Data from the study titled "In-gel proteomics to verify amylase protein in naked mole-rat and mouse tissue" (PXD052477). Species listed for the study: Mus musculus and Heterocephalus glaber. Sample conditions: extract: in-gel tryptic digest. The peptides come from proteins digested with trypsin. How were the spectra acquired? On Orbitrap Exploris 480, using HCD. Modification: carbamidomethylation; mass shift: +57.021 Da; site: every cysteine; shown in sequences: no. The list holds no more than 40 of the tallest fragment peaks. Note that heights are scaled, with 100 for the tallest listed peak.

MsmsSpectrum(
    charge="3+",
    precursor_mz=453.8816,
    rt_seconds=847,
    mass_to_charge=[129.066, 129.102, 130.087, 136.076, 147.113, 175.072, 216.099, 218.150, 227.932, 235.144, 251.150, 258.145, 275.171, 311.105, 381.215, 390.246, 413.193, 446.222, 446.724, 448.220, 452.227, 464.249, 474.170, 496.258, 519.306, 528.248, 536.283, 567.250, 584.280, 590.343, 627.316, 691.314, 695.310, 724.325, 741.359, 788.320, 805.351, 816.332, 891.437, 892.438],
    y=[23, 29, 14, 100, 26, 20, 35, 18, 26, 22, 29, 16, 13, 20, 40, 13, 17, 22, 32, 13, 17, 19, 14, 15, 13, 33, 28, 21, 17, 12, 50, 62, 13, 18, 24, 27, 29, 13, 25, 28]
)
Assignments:
129.102 y1-H2O
130.087 y1-NH3
147.113 y1
251.150 b2
258.145 y2-NH3
275.171 y2
448.220 y3-NH3
452.227 b5
536.283 y4
567.250 b6
695.310 b7
Match: LHGSGDQEAW[Trp->Kynurenin]QK
Reliability: probable, 90%
Other possibilities: n/a
Modifications: oxidation to kynurenine on W10 | Calculated monoisotopic mass: 1358.6215 Da | Bonds covered: 7 of 11 | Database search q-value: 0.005 | Protein's organism: Heterocephalus glaber | Residues the ladder does not order: L1-H2, G3-G5, A9-W10